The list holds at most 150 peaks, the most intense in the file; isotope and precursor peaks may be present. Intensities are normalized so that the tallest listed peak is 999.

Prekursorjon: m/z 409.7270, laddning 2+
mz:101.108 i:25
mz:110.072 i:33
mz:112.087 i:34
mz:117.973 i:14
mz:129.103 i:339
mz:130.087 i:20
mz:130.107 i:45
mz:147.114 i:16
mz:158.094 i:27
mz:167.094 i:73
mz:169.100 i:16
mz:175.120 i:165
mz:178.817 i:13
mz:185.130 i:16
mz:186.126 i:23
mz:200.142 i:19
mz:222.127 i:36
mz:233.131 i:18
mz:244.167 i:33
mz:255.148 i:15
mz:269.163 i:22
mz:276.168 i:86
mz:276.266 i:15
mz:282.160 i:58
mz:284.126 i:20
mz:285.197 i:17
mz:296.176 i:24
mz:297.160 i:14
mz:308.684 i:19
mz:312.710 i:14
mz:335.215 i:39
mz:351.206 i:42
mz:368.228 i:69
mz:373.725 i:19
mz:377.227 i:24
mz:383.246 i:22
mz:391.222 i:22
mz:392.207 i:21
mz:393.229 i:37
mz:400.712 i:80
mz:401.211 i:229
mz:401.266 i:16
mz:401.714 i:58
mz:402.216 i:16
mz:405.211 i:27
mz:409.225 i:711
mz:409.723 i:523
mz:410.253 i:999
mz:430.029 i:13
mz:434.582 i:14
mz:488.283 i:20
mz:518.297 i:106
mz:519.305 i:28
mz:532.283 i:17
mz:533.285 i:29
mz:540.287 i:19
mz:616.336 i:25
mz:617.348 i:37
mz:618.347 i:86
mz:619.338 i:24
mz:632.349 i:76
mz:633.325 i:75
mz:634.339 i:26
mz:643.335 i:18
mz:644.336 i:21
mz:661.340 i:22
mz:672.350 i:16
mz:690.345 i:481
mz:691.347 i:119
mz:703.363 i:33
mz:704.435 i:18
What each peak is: 101.108 is a_1 | 112.087 is Imm-R-NH3 | 158.094 is y_1-NH3 | 169.100 is b_2-NH3 | 175.120 is y_1 | 186.126 is b_2 | 276.168 is y_2 | 284.126 is b_3-NH3 | 401.211 is precursor-NH3++ | 401.714 is precursor-NH3++ isotope | 402.216 is precursor-NH3++ 2nd isotope | 405.211 is y_3 | 409.723 is precursor++ | 518.297 is y_4 | 519.305 is y_4 isotope | 633.325 is y_5 | 690.345 is y_6 | 691.347 is y_6 isotope
Assignment: KGDLETR
Confidence in the match: high
Elemental formula: C33H59N11O13 | Calculated monoisotopic mass: 817.4294 Da | Cleavages seen: 6 of 6 | From protein: AAA domain-containing protein (SAMN02745219_02353, A0A1M6IJX8) | Measured neutral mass: 817.439 Da | Cleavage: one end was not made by the enzyme | Stretches of unproven order: none

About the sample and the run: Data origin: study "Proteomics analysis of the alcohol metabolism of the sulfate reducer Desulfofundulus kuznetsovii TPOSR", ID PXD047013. Sampled organism(s): Desulfofundulus sp. TPOSR. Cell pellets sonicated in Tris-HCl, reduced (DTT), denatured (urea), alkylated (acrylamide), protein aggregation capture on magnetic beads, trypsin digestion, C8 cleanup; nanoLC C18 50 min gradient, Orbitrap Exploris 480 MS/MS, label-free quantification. Protease used: trypsin. Measured on Orbitrap Exploris 480 (HCD).